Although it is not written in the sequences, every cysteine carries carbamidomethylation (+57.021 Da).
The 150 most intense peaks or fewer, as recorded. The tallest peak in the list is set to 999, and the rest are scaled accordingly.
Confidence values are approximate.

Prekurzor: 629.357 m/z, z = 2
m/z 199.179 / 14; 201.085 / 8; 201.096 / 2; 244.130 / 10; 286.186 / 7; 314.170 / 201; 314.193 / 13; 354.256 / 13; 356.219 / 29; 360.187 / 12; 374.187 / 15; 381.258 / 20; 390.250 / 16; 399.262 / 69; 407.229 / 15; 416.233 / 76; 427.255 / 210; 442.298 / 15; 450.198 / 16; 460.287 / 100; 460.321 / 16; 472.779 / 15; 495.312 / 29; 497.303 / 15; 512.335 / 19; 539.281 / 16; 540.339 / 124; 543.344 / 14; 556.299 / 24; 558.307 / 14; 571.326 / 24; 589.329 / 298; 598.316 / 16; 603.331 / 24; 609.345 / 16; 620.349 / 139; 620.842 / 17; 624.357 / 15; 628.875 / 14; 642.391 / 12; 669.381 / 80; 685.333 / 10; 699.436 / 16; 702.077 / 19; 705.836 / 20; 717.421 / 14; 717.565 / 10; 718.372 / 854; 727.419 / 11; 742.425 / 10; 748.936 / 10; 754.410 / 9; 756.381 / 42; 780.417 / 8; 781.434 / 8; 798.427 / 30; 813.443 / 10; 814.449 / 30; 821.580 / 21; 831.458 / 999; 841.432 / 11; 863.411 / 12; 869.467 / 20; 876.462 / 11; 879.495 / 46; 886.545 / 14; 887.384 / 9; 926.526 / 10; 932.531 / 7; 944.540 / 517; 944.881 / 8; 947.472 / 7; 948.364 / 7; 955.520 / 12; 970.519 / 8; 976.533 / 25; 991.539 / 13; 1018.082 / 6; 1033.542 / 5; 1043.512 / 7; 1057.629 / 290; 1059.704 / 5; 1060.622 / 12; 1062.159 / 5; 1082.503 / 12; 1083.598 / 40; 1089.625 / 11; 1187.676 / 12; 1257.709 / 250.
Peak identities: 460.287 y3 +AK[hydroxyisobutyryl]R, 589.329 y4 +E, 718.372 y5 +E, 831.458 y6 +L, 416.233 y6²⁺, 944.540 y7 +L, 472.779 y7²⁺, 1057.629 y8 +L, 201.085 b2 +AE, 314.170 b3 +L, 427.255 b4 +L, 540.339 b5 +L, 669.381 b6 +E, 798.427 b7 +E, 869.467 b8 +A, 1083.598 b9 +K[hydroxyisobutyryl], 571.326 y4-H2O, 813.443 y6-H2O, 407.229 y6-H2O²⁺, 926.526 y7-H2O, 780.417 b7-H2O, 399.262 a4, 620.349 parent-H2O²⁺, 620.842 parent-NH3²⁺, 1257.709 parent, 356.219 int. ELL
What it could be:
* AELLLEEAK[hydroxyisobutyryl]R - probable
PTMs: hydroxyisobutyrylation on K9
Molecular formula: C55H96N14O19
Intensity explained: 83%
Cleavages seen: 8 of 9
Taxon: Mus musculus

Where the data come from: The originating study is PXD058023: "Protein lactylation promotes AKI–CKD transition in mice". Biological source: Mus musculus. Experimental condition: material: kidney. Peptides were produced with trypsin as the protease. The measurements were made on timsTOF Pro. These are deconvoluted peaks, so an ion of higher charge, the precursor included, can appear at its 1+ m/z.